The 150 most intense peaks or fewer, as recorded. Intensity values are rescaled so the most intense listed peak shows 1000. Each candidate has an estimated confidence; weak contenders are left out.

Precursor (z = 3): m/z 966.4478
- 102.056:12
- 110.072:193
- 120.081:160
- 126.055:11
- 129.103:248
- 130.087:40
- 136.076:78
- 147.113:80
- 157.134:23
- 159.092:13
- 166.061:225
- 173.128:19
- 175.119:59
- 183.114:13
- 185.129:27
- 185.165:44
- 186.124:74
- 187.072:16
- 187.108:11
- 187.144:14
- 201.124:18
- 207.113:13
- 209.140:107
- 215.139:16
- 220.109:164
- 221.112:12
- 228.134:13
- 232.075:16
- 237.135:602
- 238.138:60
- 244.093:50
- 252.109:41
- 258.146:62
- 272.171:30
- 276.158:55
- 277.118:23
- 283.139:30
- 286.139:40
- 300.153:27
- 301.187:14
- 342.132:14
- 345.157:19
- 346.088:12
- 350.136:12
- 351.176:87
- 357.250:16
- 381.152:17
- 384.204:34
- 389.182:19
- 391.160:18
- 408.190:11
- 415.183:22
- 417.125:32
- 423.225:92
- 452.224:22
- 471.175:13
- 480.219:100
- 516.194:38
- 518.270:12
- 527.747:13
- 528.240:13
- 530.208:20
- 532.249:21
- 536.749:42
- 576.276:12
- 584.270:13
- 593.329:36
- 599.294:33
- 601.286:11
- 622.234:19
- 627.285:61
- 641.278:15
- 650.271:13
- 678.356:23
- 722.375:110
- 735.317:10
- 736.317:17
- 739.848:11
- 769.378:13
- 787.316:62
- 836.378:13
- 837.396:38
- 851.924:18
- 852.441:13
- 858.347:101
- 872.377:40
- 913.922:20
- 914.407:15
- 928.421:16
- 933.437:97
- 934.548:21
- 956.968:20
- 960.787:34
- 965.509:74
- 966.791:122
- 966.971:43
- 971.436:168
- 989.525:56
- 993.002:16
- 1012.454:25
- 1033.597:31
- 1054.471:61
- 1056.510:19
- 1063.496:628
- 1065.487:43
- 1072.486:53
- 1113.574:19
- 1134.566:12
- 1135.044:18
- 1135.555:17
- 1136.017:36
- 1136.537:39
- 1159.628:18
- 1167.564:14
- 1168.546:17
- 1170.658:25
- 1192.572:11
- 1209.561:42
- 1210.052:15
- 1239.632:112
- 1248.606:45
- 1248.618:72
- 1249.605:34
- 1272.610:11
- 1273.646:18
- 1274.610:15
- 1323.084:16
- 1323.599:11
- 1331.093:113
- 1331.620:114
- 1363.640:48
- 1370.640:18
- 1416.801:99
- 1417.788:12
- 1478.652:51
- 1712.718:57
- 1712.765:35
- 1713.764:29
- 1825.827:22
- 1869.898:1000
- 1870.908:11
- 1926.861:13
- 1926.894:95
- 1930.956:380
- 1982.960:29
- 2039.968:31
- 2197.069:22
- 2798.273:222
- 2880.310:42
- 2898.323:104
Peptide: VHNEFC(cam)AITLSFDDGKPEDEGLFEK
Certainty: 0.99
PTMs: carbamidomethylation on C6; Molecular formula: C128H189N31O44S; Error: -0.3 ppm; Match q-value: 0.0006; Observed mass: 2896.322 Da; Stretches of unproven order: G15-K16, P17-E18, G21-L22
Labelled peaks: 102.06: immonium E | 110.07: immonium H | 120.08: immonium F | 129.10: y1-H2O | 130.09: y1-NH3 | 147.11: y1 | 157.13: int. AI-CO | 173.13: int. LS-CO | 183.11: int. LS-H2O | 185.13: int. AI | 186.12: int. GK | 187.07: int. EG | 187.14: int. IT-CO | 201.12: int. LS | 209.14: a2 | 215.14: int. IT | 232.08: int. C(cam)A | 237.14: b2 | 238.14: b2 isotope | 244.09: int. NE | 252.11: int. HN | 258.15: y2-H2O | 276.16: y2 | 277.12: int. EF | 300.15: int. EGL | 345.16: int. C(cam)AI | 350.14: int. SFD | 351.18: b3 | 381.15: int. HNE | 391.16: int. NEF | 415.18: int. DEGL | 423.23: y3 | 452.22: a4 | 471.18: int. PEDE | 480.22: b4 | 527.75: b9-H2O(2+) | 528.24: b9-NH3(2+) | 532.25: y9(2+) | 536.75: b9(2+) | 593.33: y5 | 599.29: a5 | 627.29: b5 | 641.28: int. PEDEGL | 722.38: y6 | 739.85: y13(2+) | 787.32: b6 | 837.40: y7 | 858.35: b7 | 960.79: p-NH3(3+) | 971.44: b8 | 1054.47: b9-H2O | 1063.50: y9 | 1072.49: b9 | 1136.02: y20(2+) | 1167.56: b10-H2O | 1168.55: b10-NH3 | 1209.56: y21(2+) | 1248.61: y11 | 1249.61: y11 isotope | 1272.61: b11 | 1331.09: y23(2+) | 1363.64: y12 | 1478.65: y13 | 1712.77: y15 | 1713.76: y15 isotope | 1825.83: y16 | 1926.89: y17 | 2039.97: y18 | 2798.27: y24

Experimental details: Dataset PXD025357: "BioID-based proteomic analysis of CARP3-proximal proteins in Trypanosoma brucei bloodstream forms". The sample comes from Trypanosoma brucei. Digest: trypsin. Instrument used: Q Exactive. These are deconvoluted peaks, so an ion of higher charge, the precursor included, can appear at its 1+ m/z.